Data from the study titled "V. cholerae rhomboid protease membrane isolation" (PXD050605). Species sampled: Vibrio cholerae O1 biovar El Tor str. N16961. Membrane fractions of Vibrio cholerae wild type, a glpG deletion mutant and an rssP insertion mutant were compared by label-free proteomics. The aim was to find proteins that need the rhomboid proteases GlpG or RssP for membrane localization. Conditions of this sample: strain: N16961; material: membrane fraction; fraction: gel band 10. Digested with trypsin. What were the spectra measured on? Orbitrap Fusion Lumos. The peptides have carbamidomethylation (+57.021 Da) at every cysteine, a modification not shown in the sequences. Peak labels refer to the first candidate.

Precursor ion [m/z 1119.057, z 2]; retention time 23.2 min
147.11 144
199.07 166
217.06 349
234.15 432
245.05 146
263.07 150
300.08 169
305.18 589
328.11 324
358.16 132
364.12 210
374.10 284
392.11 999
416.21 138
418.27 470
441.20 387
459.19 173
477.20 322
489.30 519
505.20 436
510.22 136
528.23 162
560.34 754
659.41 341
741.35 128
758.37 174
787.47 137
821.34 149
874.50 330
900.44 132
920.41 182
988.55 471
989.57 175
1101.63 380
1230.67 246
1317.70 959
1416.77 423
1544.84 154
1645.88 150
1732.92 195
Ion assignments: 147.11 is y1 +K, 234.15 is y2 +S, 305.18 is y3 +A, 418.27 is y4 +L, 489.30 is y5 +A, 560.34 is y6 +A, 659.41 is y7 +V, 787.47 is y8 +Q, 874.50 is y9 +S, 988.55 is y10 +N, 1101.63 is y11 +L, 1230.67 is y12 +E, 1317.70 is y13 +S, 1416.77 is y14 +V, 1544.84 is y15 +Q, 1645.88 is y16 +T, 1732.92 is y17 +S, 263.07 is b2 +M(ox)N(deam), 392.11 is b3 +E, 505.20 is b4 +I, 821.34 is b7 +STQ, 920.41 is b8 +V, 199.07 is b2-CH4SO, 328.11 is b3-CH4SO, 374.10 is b3-H2O, 441.20 is b4-CH4SO, 364.12 is a3, 477.20 is a4, 358.16 is N(deam)EI internal, 416.21 is STQV internal
Best hit: M(ox)N(deam)EISTQVSELNSQVAALASK (prob. 0.99)
Mods: oxidation on M1 and deamidation on N2; Molecular formula: C92H157N25O37S; Theoretical neutral mass: 2236.0893 Da; Share of listed intensity explained: 86%; Backbone bonds with an ion: 19 of 20; Protein match: Major outer membrane lipoprotein Lpp (lpp, Q9KNA6); Protein positions: 68-88; Species: Vibrio cholerae